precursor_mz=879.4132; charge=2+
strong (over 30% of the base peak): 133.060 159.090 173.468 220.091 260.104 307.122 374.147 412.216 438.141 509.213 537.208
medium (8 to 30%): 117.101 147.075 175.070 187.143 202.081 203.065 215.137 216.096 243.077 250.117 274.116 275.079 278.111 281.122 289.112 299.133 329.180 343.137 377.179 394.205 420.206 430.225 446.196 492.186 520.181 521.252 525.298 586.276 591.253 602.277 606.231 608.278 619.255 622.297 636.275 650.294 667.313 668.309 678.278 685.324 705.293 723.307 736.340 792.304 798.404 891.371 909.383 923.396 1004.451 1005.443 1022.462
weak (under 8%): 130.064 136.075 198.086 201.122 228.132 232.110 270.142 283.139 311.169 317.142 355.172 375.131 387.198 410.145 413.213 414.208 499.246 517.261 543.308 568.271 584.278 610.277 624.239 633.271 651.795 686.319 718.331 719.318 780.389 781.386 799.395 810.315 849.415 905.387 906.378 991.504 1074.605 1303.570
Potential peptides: {"VC[+57.0215]NYVSWINTTISSN": "confident, 99%"}
Mods: carbamidomethylation on C2
Elemental formula: C76H116N20O26S
Monoisotopic mass: 1756.8090 Da
Precursor mass error: +1.6 ppm
Share of listed intensity explained: 69%
Bond coverage: 13 of 14
Taxon: Labeo rohita
Measured neutral mass: 1756.812 Da
Order not shown by the fragments: V1-C2
Labelled peaks: y(1) = 133.06, y(2) = 220.09, y(3) = 307.12, y(4) = 420.21, y(5) = 521.25, y(6) = 622.30, y(7) = 736.34, b(2) = 260.10, b(3) = 374.15, b(4) = 537.21, b(5) = 636.28, b(6) = 723.31, b(7) = 909.38, b(8) = 1022.46, y(2)-H2O = 202.08, y(2)-NH3 = 203.07, y(3)-H2O = 289.11, y(7)-H2O = 718.33, y(7)-NH3 = 719.32, b(4)-NH3 = 520.18, b(5)-NH3 = 619.26, b(6)-H2O = 705.29, b(7)-H2O = 891.37, b(8)-H2O = 1004.45, b(8)-NH3 = 1005.44, a(2) = 232.11, a(4) = 509.21, a(5) = 608.28, internal SS-CO = 147.08, internal SS = 175.07, internal TI-CO = 187.14, internal NT-H2O = 198.09, internal IS = 201.12, internal TI = 215.14, internal NT = 216.10, internal IN = 228.13, internal NY-CO = 250.12, internal SW = 274.12, internal C[+57.0215]N = 275.08, internal NY = 278.11, internal NTT-H2O = 299.13, internal INT-H2O = 311.17, internal NTT = 317.14, internal INT = 329.18, internal NYV = 377.18, internal SWI = 387.20, internal WIN = 414.21, internal INTT = 430.23, internal C[+57.0215]NY = 438.14, imm Y = 136.08, imm W = 159.09

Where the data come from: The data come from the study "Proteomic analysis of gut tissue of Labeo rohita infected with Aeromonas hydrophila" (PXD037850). Organism: Labeo rohita. The sample: material: intestine tissue; treatment: vehicle (PBS injection); time: 48 hours post infection. The proteins had been digested by trypsin. Data were collected with HCD fragmentation on Orbitrap Fusion.